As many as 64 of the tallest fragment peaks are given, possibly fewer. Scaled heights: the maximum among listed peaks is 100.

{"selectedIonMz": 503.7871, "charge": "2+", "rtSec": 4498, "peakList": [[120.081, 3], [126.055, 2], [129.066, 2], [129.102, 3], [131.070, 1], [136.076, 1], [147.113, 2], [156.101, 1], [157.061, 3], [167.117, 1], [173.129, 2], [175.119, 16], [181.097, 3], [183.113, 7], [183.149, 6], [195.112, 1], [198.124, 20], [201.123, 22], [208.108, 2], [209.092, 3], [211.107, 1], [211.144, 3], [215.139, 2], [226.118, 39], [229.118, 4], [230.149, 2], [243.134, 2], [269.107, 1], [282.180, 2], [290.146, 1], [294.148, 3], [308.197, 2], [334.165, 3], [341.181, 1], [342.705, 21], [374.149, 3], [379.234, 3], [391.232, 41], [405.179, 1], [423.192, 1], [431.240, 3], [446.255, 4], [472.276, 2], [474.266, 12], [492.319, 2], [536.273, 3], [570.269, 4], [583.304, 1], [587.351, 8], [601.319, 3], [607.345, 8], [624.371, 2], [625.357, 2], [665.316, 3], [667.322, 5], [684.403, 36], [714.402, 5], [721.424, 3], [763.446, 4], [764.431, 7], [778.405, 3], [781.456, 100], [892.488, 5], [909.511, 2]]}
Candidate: PQPPIALDR
Confidence: confident, 99%
Mods: none
Theoretical neutral mass: 1005.5607 Da
Matched intensity: 81%
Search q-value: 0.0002
Observed mass: 1005.560 Da
Stretches of unproven order: A6-L7
Peak assignments: 167.117: int PP-CO, 175.119: y1, 183.149: int PI-CO, 195.112: int PP, 198.124: a2, 201.123: int LD-CO, 208.108: b2-H2O, 209.092: b2-NH3, 211.144: int PI, 226.118: b2, 229.118: int LD, 282.180: int PIA, 290.146: y2, 308.197: int PPI, 342.705: y6^2, 379.234: int PPIA, 391.232: y7^2, 446.255: y8-H2O^2, 474.266: y4, 492.319: int PPIAL, 587.351: y5, 607.345: int PPIALD, 684.403: y6, 763.446: y7-H2O, 764.431: y7-NH3, 781.456: y7, 892.488: y8-NH3, 909.511: y8

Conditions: Material from Marchantia polymorpha was analysed. Digestion: trypsin. Recorded with HCD fragmentation (instrument: Orbitrap Exploris 480).